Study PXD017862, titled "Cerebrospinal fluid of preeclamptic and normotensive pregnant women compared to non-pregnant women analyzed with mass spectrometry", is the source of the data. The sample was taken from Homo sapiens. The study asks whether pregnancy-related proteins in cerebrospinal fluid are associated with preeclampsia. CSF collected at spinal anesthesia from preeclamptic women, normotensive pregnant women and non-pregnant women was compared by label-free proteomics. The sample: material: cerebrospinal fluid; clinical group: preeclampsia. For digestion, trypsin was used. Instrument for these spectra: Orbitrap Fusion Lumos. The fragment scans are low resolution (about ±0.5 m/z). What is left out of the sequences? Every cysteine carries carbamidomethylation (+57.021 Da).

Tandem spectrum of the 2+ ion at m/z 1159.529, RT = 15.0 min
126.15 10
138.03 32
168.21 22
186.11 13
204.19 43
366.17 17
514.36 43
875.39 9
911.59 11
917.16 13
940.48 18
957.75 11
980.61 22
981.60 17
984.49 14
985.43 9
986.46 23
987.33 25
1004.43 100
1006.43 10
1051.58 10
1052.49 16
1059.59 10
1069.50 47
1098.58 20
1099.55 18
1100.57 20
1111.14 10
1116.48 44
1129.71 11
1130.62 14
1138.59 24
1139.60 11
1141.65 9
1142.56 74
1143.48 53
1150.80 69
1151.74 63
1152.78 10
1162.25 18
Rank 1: MAHGYGEESEEERGLEPGKGR [low]
Precursor neutral mass: 2317.043 Da
Marked peaks: 1150.80: precursor-H2O(2+), 514.36: y5, 1098.58: y10, 875.39: b8